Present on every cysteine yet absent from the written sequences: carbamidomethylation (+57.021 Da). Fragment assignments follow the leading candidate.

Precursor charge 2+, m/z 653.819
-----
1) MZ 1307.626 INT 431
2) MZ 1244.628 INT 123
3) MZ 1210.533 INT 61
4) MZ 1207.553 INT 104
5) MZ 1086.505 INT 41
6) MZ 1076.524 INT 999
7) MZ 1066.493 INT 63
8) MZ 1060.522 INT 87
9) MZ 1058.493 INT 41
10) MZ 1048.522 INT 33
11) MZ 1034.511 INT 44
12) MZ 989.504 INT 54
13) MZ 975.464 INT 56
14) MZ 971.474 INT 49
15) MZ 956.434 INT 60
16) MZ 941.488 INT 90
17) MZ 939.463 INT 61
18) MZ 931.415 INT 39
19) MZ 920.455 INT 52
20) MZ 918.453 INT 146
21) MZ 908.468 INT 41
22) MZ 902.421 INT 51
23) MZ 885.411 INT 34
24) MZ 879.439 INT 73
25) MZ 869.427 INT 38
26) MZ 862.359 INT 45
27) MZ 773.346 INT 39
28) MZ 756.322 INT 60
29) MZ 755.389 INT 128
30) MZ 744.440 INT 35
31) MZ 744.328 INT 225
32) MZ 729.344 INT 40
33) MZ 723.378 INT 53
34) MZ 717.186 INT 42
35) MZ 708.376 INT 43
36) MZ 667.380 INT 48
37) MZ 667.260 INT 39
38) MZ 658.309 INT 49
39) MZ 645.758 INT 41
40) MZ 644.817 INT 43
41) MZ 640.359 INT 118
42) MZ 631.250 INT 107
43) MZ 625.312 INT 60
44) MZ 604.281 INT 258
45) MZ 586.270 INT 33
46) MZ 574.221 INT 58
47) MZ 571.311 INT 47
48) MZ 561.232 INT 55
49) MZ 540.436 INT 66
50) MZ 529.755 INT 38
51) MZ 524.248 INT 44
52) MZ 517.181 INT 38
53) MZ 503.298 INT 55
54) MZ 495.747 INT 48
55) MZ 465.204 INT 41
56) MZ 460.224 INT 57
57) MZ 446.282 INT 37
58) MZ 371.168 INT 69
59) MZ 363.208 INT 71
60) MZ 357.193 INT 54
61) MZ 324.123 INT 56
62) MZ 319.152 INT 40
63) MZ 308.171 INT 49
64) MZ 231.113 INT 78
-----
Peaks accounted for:
446.282	y3 +IWK
503.298	y4 +G
640.359	y5 +H
755.389	y6 +D
918.453	y7 +Y
1076.524	y9 +SA
1207.553	y10 +M
604.281	y10(2+)
231.113	b2 +VM
971.474	y8-18
1058.493	y9-18
529.755	y9-18(2+)
371.168	b4-18
956.434	b9-18
644.817	parent-18(2+)
308.171	internal HGI
357.193	internal GIW
Call: VMSAYDHGIWK
P(correct): 99%
Molecular formula: C60H87N15O16S | Share of listed intensity explained: 43% | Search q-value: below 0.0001

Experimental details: Sample species: Flavobacterium johnsoniae. Enzymatic digestion was performed using trypsin. Which instrument? timsTOF Pro.